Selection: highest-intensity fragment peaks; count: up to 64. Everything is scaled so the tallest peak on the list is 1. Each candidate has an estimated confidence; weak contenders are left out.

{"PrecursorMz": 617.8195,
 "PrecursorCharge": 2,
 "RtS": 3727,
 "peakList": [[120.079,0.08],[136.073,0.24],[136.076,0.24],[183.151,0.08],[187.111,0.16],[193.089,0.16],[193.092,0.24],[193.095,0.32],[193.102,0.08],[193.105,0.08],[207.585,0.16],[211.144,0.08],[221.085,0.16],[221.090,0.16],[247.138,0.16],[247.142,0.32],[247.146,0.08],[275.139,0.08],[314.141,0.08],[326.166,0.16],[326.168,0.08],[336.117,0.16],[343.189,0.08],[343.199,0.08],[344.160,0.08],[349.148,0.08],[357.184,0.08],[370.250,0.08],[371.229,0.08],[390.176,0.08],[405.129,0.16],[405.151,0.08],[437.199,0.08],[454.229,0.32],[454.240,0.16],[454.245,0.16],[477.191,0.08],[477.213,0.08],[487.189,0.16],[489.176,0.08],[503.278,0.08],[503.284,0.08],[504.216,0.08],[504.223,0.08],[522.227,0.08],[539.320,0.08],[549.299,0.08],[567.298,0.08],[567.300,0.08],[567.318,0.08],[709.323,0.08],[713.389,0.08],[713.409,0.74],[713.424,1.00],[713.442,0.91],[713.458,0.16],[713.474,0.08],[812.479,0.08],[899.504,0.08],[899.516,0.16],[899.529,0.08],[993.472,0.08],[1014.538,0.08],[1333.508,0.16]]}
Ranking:
1. GYDSVPLDQIK [secure, 99%]
Modified residues: none | Chemical formula: C55H87N13O19 | Theoretical neutral mass: 1233.6241 Da | Mass error: +0.3 ppm | Bond coverage: 5 of 10 | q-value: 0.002 | Observed mass: 1233.624 Da | Residues whose order the peaks leave open: G1-Y2, P6-L7, D8-K11
Fragment matches: 136.076 imm. Y, 193.095 a2, 221.090 b2, 326.168 internal PLD, 336.117 b3, 371.229 y3-17, 454.229 internal PLDQ, 503.284 y4, 504.216 b5-18, 522.227 b5, 713.424 y6, 812.479 y7, 899.516 y8, 1014.538 y9

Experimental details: This one is from Chlamydomonas reinhardtii. The digestion used trypsin. Instrument | TripleTOF 5600.